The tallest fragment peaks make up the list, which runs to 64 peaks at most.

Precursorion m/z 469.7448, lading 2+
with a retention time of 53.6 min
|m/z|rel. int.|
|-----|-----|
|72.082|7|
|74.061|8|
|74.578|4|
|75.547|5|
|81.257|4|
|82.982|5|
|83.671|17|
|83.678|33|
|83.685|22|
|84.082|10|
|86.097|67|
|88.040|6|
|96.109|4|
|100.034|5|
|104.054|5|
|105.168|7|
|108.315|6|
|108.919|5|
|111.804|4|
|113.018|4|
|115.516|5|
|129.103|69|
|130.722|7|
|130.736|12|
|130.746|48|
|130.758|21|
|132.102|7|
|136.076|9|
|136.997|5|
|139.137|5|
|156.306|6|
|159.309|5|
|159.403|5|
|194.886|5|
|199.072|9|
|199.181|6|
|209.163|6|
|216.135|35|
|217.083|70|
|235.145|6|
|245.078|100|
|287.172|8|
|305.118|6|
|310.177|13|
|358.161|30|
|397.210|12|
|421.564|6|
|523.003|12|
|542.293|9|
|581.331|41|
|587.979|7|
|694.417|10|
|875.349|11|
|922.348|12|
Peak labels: {"310.18": "y2 +KY", "397.21": "y3 +S", "581.33": "y5 +LA", "694.42": "y6 +L", "245.08": "b2 +DE", "358.16": "b3 +L", "88.04": "a1", "217.08": "a2", "216.14": "int. SK", "287.17": "int. ASK", "84.08": "Imm-K-17", "86.10": "Imm-L/I", "136.08": "Imm-Y"}
Assignment: DELLASKY (confidence 98%)
PTMs: none | Elemental formula: C42H67N9O15 | Calculated mass: 937.4757 Da | Precursor mass error: -0.7 ppm | Bonds covered: 4 of 7 | Protein match: Regulator of G-protein signaling 2 (RGS2, P41220) | Residues whose order the peaks leave open: D1-E2, L4-A5, K7-Y8

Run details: This sample is of Homo sapiens origin. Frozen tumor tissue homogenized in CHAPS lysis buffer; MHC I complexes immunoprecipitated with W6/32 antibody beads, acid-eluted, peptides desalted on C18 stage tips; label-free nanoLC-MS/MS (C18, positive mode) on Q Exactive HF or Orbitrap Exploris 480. Recorded for this sample: material: lung tumor tissue; clinical group: non-small cell lung carcinoma; extract: MHC class I immunoprecipitation (W6/32), eluted peptides. The samples were not digested with a protease.